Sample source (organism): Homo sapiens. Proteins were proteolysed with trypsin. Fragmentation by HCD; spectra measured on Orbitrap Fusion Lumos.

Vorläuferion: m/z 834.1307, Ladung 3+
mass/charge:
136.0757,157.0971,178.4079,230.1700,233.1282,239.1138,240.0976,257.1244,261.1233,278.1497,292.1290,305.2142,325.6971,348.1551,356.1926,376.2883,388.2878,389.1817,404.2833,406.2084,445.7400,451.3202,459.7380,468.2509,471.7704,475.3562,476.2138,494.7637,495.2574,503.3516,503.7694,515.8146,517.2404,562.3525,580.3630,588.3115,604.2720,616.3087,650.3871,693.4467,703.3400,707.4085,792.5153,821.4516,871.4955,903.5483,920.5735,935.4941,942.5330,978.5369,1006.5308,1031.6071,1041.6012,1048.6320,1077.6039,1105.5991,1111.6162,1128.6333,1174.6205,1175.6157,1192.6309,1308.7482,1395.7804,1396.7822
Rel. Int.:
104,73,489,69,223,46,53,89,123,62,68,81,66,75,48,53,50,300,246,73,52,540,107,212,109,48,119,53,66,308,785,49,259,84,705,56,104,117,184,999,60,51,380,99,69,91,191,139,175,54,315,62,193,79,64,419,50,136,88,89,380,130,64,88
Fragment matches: {"451.3202": "y1+", "580.3630": "y2+", "693.4467": "y3+", "792.5153": "y4+", "920.5735": "y5+", "1048.6320": "y6+", "1308.7482": "y8+", "1395.7804": "y9+", "404.2833": "b1+", "503.3516": "b2+", "650.3871": "b3+", "707.4085": "b4+", "821.4516": "b5+", "935.4941": "b6+", "1006.5308": "b7+", "1105.5991": "b8+", "1192.6309": "b9+", "562.3525": "y2-H2O+", "903.5483": "y5-NH3+", "1031.6071": "y6-NH3+", "515.8146": "y6-H2O++", "871.4955": "b6-CH4SO+", "942.5330": "b7-CH4SO+", "1041.6012": "b8-CH4SO+", "1128.6333": "b9-CH4SO+", "1174.6205": "b9-H2O+", "1175.6157": "b9-NH3+", "376.2883": "a1+", "475.3562": "a2+", "978.5369": "a7+", "1077.6039": "a8+", "233.1282": "int PY-CO", "257.1244": "int QQ", "261.1233": "int PY", "292.1290": "int YQ", "348.1551": "int SPY", "356.1926": "int QQV", "389.1817": "int PYQ", "476.2138": "int SPYQ", "517.2404": "int PYQQ", "616.3087": "int PYQQV", "136.0757": "immonium Y", "305.2142": "intact tag", "1396.7822": "y9+ isotope"}
Rank 1: (tmtpro)-VVM(ox)GNNAVSPYQQVIEK(tmtpro)
Conf.: 99%
Could also be: -
Chemical formula: C98[13C]14H184N24[15N]4O33S
Calculated monoisotopic mass: 2499.3652 Da
Mass error: +2.0 ppm
Share of listed intensity explained: 76%
Organism: Homo sapiens
Precursor neutral mass: 2499.370 Da
Cleavage: one end was not made by the enzyme
Order taken from the database: P10-Y11